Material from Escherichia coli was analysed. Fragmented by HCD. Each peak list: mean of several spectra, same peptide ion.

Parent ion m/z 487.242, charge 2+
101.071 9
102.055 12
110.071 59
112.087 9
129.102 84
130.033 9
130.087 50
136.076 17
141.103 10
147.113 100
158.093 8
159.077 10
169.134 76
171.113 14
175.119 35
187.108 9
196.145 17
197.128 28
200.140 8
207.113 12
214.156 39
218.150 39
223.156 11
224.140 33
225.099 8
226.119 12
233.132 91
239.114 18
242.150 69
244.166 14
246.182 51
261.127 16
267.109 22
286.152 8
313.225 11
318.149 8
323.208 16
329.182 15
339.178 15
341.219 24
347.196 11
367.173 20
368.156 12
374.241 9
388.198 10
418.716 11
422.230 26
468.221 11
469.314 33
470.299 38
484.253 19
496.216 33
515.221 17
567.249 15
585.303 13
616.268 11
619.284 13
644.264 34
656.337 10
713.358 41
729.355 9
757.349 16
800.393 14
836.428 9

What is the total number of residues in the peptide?
It has 9 residues.

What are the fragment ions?
147.113 y(1)
218.150 y(2)
347.196 y(3)
484.253 y(4)
585.303 y(5)
656.337 y(6)
713.358 y(7)
261.127 b(2)
318.149 b(3)
129.102 y(1)-H2O
130.087 y(1)-NH3
200.140 y(2)-H2O
329.182 y(3)-H2O
197.128 b(2)-CH4SO
233.132 a(2)
242.150 int LGA
367.173 int GATH
368.156 int THE
102.055 immonium E
110.071 immonium H

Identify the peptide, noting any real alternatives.
M(ox)LGATHEAK
Conf.: 99%
Other possibilities: none in contention

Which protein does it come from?
Argininosuccinate synthase (argG, P0A6E4), residues 197 to 205.

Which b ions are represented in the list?
b2 and b3.